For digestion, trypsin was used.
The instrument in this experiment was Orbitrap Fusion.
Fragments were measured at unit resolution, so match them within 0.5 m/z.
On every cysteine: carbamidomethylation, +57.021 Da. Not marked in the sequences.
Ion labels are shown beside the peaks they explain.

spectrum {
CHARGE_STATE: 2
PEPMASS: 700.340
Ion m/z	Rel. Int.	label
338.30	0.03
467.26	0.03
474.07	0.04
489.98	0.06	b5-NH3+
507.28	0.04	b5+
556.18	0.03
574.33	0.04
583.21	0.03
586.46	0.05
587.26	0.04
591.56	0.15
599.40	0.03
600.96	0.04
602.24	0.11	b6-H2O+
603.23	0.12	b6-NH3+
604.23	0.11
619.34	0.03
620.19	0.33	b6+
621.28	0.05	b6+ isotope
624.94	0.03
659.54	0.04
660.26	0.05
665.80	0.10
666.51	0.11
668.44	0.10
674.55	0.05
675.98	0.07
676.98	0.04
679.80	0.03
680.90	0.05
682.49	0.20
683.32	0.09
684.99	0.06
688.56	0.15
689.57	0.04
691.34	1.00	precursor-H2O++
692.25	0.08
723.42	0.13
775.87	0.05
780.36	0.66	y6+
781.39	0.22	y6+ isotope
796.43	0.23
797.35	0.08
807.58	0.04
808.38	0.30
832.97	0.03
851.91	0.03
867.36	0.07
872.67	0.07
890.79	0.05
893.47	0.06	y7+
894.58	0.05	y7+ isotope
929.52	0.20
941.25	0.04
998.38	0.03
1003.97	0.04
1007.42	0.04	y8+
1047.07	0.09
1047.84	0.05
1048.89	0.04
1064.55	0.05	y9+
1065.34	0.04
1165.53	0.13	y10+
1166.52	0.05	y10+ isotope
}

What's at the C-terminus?
Arginine, written R.

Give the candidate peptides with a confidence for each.
#1 SM[+15.9949]TGNIPTYMIR	99%

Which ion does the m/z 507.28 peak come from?
The signal at m/z 507.28 corresponds to b5+, namely the first 5 residues (SMTGN), charge 1+.

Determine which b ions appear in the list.
b5 and b6.